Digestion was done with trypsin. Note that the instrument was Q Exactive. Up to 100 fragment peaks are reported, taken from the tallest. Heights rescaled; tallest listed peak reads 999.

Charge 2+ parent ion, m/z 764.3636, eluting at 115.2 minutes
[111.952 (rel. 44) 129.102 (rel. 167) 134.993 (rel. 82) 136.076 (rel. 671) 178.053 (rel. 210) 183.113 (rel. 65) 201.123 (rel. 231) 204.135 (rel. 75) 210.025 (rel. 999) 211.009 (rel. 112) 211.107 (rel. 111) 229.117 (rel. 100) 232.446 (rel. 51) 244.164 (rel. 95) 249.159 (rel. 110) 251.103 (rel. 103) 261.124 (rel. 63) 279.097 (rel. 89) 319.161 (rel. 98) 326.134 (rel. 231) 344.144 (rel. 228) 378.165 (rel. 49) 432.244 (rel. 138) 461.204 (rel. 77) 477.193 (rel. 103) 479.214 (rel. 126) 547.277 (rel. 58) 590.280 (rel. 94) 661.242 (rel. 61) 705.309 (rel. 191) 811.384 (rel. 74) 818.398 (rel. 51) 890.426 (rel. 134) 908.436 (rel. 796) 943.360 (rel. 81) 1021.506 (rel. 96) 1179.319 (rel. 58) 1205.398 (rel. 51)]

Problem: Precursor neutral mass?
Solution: The value is 1526.713 Da, the product of (m/z − 1.00728) and 2.

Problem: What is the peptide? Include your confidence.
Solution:
- EVDYLPYTDLN(deam)GK (prob. 98%)

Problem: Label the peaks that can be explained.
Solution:
mz,ion
129.10,y_1-H2O
136.08,Y immonium
201.12,a_2
204.14,y_2
211.11,b_2-H2O
229.12,b_2
251.10,int(DY-CO)
261.12,int(PY)
279.10,int(DY)
319.16,y_3
326.13,b_3-H2O
344.14,b_3
378.17,int(VDY)
432.24,y_4
477.19,int(PYTD)
547.28,y_5
590.28,int(PYTDL)
705.31,int(PYTDLN(deam))
811.38,y_7
890.43,y_8-H2O
908.44,y_8
1021.51,y_9

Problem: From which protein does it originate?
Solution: Uncharacterized protein (C3747_113g97, A0A2V2WEB9, Trypanosoma cruzi), residues 197 to 209; it is shared, with other genes numbering 2.

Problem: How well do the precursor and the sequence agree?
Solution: Error in ppm: -0.9 (calculated m/z 764.3643).